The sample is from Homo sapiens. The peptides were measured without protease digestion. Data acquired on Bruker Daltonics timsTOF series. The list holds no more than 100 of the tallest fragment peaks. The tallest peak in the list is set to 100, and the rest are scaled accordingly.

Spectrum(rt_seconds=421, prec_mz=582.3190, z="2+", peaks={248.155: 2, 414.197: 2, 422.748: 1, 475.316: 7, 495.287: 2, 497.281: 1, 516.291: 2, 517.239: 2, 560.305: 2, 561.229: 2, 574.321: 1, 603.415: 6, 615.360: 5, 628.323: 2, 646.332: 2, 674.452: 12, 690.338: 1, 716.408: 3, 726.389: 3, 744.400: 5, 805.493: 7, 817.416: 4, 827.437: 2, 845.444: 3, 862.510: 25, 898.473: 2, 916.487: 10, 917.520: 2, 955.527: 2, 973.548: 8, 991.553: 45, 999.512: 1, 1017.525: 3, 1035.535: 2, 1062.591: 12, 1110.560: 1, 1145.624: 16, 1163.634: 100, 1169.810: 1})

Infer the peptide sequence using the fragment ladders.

From precursor m/z 582.3190 and charge 2+, the neutral mass comes to 1162.623 Da.

Starting from water plus a proton (19.018), the y series reads from the C-terminus:
y2 248.155: +229.137 = a mass that would fit K + T
y4 475.316: +227.161 = a mass that would fit K + V
y5 603.415: +128.099 = K
y6 674.452: +71.037 = A
y7 805.493: +131.041 = M
y8 862.510: +57.017 = G
y9 991.553: +129.043 = E
y10 1062.591: +71.038 = A
The gap from the last y ion to the whole peptide (MH+) is 101.04, which corresponds to T

b series, reading in from the N-terminus, initial value a proton (1.007):
b 561.229: +560.222 = an unresolved gap
b 817.416: +256.187 = tentatively K + K
b 916.487: +99.071 = V
b 1017.525: +101.038 = T
From the final b ion to the full peptide (MH+, water subtracted): 128.10 = K

From b 817.416, y 475.316 and the neutral mass: 128.09 = K

The spectrum matches TAEGMAKKVTK, whose calculated mass is 1162.638 Da.

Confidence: very high, 99%
Fragment ions: [(248.16, "y2+ +TK"), (475.32, "y4+ +KV"), (603.42, "y5+ +K"), (674.45, "y6+ +A"), (805.49, "y7+ +M"), (862.51, "y8+ +G"), (991.55, "y9+ +E"), (1062.59, "y10+ +A"), (561.23, "b6+"), (817.42, "b8+ +KK"), (916.49, "b9+ +V"), (1017.53, "b10+ +T"), (422.75, "y8-H2O++"), (973.55, "y9-H2O+"), (898.47, "b9-H2O+"), (999.51, "b10-H2O+"), (1163.63, "precursor+")]